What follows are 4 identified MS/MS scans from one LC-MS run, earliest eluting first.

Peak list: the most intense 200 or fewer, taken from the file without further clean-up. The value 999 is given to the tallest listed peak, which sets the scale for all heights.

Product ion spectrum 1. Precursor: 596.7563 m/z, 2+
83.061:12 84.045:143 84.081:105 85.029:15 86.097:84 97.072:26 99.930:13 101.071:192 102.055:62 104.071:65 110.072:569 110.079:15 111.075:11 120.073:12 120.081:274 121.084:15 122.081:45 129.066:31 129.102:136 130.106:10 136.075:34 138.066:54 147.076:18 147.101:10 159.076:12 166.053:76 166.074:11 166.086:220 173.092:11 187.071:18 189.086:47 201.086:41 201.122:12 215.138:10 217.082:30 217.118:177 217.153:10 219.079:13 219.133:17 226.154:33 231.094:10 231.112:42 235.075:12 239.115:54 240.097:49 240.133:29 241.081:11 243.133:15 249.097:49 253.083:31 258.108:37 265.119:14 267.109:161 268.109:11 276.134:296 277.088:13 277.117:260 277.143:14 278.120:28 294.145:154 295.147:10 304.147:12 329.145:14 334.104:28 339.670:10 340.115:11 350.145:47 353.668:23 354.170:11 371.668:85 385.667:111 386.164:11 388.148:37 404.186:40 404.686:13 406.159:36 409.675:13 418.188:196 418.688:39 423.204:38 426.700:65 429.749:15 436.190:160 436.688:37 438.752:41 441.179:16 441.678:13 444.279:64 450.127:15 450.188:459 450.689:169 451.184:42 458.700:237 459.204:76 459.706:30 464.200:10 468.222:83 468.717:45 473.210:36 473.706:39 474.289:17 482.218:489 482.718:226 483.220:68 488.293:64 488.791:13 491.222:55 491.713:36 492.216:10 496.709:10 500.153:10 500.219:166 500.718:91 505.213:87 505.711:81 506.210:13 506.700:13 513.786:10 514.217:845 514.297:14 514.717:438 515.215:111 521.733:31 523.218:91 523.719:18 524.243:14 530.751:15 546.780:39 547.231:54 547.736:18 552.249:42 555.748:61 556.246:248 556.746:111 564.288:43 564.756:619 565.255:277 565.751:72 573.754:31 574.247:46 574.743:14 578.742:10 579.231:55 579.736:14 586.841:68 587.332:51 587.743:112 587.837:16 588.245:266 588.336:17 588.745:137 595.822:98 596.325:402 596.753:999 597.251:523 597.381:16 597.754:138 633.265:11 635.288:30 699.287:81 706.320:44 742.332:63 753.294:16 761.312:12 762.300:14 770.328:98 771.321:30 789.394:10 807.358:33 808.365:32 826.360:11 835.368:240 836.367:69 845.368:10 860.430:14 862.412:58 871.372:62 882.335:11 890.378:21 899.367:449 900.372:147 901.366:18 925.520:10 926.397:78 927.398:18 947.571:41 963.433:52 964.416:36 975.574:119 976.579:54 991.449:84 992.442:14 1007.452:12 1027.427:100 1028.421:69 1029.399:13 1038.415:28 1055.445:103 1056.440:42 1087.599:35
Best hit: HEREM(ox)AEQF, 99%
Formula: C49H73N15O18S
Monoisotopic mass: 1191.4979 Da
Bonds covered: 7 of 8
Species: Homo sapiens
Neutral mass: 1191.498 Da
Ions assigned: 84.045 E-H2O immonium, 101.071 Q immonium, 102.055 E immonium, 110.072 H immonium, 111.075 H immonium iso1, 120.081 F immonium, 121.084 F immonium iso1, 166.086 y1, 173.092 int(AE-CO), 201.086 int(AE), 219.079 int(M(ox)A), 239.115 a2, 240.097 int(EQ-H2O), 249.097 b2-H2O, 258.108 int(EQ), 267.109 b2, 268.109 b2 iso1, 276.134 y2-H2O, 277.117 y2-NH3, 278.120 y2-NH3 iso1, 294.145 y2, 295.147 y2 iso1, 329.145 int(AEQ), 350.145 b5²⁺, 385.667 b6²⁺, 406.159 y3-NH3, 441.179 b7-H2O²⁺, 441.678 b7-H2O²⁺ iso1, 450.188 b7²⁺, 450.689 b7²⁺ iso1, 505.213 b8-H2O²⁺, 505.711 b8-H2O²⁺ iso1, 506.210 b8-H2O²⁺ iso2, 514.217 b8²⁺, 514.717 b8²⁺ iso1, 515.215 b8²⁺ iso2, 552.249 b4, 564.756 prec-CH4SO²⁺, 565.255 prec-CH4SO²⁺ iso1, 588.245 prec-NH3²⁺, 588.745 prec-NH3²⁺ iso1, 596.753 prec²⁺, 597.251 prec²⁺ iso1, 597.754 prec²⁺ iso2, 635.288 b5-CH4SO, 699.287 b5, 742.332 a6, 753.294 b6-NH3, 770.328 b6, 835.368 b7-CH4SO, 836.367 b7-CH4SO iso1, 871.372 a7, 882.335 b7-NH3, 899.367 b7, 900.372 b7 iso1, 926.397 y7, 927.398 y7 iso1, 963.433 b8-CH4SO, 991.449 y8-CH4SO, 1027.427 b8, 1038.415 y8-NH3, 1055.445 y8, 1056.440 y8 iso1

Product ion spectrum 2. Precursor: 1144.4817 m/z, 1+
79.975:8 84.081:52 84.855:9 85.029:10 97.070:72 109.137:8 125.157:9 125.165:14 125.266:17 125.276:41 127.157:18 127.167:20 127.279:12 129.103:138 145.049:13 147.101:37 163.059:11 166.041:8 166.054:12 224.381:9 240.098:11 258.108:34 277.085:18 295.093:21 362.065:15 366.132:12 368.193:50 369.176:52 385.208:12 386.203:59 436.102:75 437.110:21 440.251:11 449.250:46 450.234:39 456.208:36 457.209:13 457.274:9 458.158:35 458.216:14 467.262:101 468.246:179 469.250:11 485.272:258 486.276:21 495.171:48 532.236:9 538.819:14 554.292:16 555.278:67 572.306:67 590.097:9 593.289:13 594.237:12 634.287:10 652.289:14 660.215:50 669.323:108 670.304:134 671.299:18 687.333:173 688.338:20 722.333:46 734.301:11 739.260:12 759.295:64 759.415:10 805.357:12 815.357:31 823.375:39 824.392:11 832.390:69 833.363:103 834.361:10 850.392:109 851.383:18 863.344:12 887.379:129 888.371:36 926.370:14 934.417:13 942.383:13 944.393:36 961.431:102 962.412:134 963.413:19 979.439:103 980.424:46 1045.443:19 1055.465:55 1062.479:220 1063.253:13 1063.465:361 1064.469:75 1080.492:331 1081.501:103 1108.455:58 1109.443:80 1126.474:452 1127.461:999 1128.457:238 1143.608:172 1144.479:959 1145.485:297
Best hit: QEKVSDYEM(ox), 99%
Formula: C47H73N11O20S
Monoisotopic mass: 1143.4754 Da
Bonds covered: 7 of 8
Species: Homo sapiens
Neutral mass: 1143.474 Da
Ions assigned: 84.081 K-NH3 immonium, 166.054 y1, 258.108 b2, 277.085 y2-H2O, 295.093 y2, 366.132 int(SDY), 386.203 b3, 457.274 a4, 458.158 y3, 467.262 b4-H2O, 468.246 b4-NH3, 469.250 b4-NH3 iso1, 485.272 b4, 486.276 b4 iso1, 495.171 int(SDYE), 554.292 b5-H2O, 555.278 b5-NH3, 572.306 b5, 660.215 y5, 669.323 b6-H2O, 670.304 b6-NH3, 687.333 b6, 688.338 b6 iso1, 759.295 y6, 832.390 b7-H2O, 833.363 b7-NH3, 834.361 b7-NH3 iso1, 850.392 b7, 887.379 y7, 961.431 b8-H2O, 962.412 b8-NH3, 963.413 b8-NH3 iso1, 979.439 b8, 1126.474 prec-H2O, 1127.461 prec-NH3, 1128.457 prec-NH3 iso1, 1144.479 prec, 1145.485 prec iso1

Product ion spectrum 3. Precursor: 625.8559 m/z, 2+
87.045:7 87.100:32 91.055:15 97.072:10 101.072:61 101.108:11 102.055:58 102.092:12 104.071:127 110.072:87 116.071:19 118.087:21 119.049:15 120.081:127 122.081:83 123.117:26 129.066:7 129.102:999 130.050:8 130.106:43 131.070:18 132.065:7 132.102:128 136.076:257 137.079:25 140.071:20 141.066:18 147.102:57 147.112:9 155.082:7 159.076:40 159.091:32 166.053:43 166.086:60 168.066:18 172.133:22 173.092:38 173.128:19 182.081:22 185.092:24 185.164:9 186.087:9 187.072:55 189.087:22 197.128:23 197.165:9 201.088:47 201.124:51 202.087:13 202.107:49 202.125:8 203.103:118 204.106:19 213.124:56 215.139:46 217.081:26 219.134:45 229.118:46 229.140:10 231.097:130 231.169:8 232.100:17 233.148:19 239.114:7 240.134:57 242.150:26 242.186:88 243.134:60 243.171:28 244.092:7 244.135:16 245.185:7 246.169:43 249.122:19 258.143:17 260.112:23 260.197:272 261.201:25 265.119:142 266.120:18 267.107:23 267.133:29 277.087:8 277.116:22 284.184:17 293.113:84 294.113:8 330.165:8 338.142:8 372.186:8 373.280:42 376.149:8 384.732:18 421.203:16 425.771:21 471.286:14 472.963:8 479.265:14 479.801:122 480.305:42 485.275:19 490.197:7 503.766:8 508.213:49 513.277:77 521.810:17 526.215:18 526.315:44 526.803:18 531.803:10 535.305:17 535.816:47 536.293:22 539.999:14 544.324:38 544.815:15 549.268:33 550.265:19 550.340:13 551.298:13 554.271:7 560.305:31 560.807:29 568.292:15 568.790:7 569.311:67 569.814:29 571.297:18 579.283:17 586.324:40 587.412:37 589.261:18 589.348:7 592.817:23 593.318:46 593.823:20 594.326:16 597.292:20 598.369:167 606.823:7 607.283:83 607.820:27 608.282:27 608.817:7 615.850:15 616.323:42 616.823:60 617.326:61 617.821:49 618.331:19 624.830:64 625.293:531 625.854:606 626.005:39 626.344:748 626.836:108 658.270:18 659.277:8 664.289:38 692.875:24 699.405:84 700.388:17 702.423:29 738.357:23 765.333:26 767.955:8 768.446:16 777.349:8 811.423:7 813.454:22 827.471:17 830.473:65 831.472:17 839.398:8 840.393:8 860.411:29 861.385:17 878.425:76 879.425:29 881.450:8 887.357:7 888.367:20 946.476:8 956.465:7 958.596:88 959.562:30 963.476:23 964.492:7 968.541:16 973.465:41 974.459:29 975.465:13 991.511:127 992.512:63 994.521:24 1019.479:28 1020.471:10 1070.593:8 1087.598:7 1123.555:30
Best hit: YEKQDTLLKL, 99%
Formula: C57H95N13O18
Monoisotopic mass: 1249.6918 Da
Bonds covered: 9 of 9
Species: Homo sapiens
Neutral mass: 1249.697 Da
Ions assigned: 101.072 Q immonium, 101.108 K immonium, 102.055 E immonium, 132.102 y1, 136.076 Y immonium, 137.079 Y immonium iso1, 242.186 y2-H2O, 243.171 y2-NH3, 260.197 y2, 261.201 y2 iso1, 265.119 a2, 266.120 a2 iso1, 293.113 b2, 294.113 b2 iso1, 330.165 int(DTL), 372.186 int(KQD), 373.280 y3, 421.203 b3, 471.286 y8-NH3²⁺, 479.801 y8²⁺, 480.305 y8²⁺ iso1, 544.324 y9²⁺, 549.268 b4, 551.298 b9-H2O²⁺, 560.305 b9²⁺, 560.807 b9²⁺ iso1, 587.412 y5, 625.854 prec²⁺, 664.289 b5, 765.333 b6, 860.411 b7-H2O, 878.425 b7, 879.425 b7 iso1, 958.596 y8, 991.511 b8, 992.512 b8 iso1

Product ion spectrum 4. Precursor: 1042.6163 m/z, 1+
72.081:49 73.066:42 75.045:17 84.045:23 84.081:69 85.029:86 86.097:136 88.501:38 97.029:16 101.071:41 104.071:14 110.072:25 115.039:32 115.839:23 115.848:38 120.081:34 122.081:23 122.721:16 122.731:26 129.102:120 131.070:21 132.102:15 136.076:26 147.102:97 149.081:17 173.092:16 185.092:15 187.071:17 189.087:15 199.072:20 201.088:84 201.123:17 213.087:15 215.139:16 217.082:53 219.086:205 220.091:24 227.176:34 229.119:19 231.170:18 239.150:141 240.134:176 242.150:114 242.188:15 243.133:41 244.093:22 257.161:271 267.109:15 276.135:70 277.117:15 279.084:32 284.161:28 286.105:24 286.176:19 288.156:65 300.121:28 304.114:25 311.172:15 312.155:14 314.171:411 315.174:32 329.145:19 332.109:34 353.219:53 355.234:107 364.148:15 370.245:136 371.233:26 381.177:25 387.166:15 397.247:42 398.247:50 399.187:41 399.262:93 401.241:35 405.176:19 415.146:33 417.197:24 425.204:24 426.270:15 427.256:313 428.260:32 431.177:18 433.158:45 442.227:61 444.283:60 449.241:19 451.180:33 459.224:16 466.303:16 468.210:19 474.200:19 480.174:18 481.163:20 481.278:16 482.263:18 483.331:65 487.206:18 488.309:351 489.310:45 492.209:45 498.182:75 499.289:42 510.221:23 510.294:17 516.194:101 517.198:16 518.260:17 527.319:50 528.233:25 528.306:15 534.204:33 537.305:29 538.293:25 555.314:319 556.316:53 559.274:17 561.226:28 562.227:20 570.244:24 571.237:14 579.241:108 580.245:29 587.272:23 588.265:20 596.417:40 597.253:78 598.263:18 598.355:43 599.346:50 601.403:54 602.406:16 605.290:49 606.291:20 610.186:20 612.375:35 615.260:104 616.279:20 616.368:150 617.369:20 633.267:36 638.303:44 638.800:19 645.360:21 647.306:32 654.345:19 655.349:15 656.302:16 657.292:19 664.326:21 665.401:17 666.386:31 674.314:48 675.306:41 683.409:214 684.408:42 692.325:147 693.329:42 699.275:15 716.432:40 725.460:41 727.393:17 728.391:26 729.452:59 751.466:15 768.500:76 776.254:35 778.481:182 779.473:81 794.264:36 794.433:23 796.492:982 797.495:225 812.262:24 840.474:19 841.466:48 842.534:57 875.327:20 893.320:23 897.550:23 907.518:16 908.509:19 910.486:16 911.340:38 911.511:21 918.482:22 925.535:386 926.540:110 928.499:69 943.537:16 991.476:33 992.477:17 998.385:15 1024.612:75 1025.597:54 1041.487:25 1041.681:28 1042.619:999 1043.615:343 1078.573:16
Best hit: AELLQKIEV, 99%
Formula: C47H83N11O15
Monoisotopic mass: 1041.6070 Da
Bonds covered: 7 of 8
Species: Homo sapiens
Neutral mass: 1041.609 Da
Ions assigned: 72.081 V immonium, 84.045 E-H2O immonium, 84.081 K-NH3 immonium, 86.097 L/I immonium, 101.071 Q immonium, 173.092 a2, 201.088 b2, 215.139 int(EL-CO), 227.176 int(LL), 229.119 y2-H2O, 242.150 int(LQ), 242.188 int(KI), 243.133 int(EL), 257.161 int(QK), 286.176 a3, 314.171 b3, 315.174 b3 iso1, 355.234 int(LLQ), 370.245 int(LQK), 399.262 a4, 427.256 b4, 428.260 b4 iso1, 483.331 int(LLQK), 488.309 y4, 489.310 y4 iso1, 499.289 int(QKIE), 527.319 a5, 537.305 b5-H2O, 555.314 b5, 556.316 b5 iso1, 598.355 y5-H2O, 616.368 y5, 617.369 y5 iso1, 665.401 b6-H2O, 666.386 b6-NH3, 683.409 b6, 684.408 b6 iso1, 729.452 y6, 768.500 a7, 778.481 b7-H2O, 779.473 b7-NH3, 796.492 b7, 797.495 b7 iso1, 842.534 y7, 907.518 b8-H2O, 908.509 b8-NH3, 925.535 b8, 926.540 b8 iso1, 1024.612 prec-H2O, 1025.597 prec-NH3, 1042.619 prec, 1043.615 prec iso1

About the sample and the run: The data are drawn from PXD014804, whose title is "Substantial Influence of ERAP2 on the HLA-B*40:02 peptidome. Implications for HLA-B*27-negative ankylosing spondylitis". Sample: Homo sapiens. The analysis was done without digesting the sample with a protease. Fragmentation was carried out by HCD, with Q Exactive as the instrument.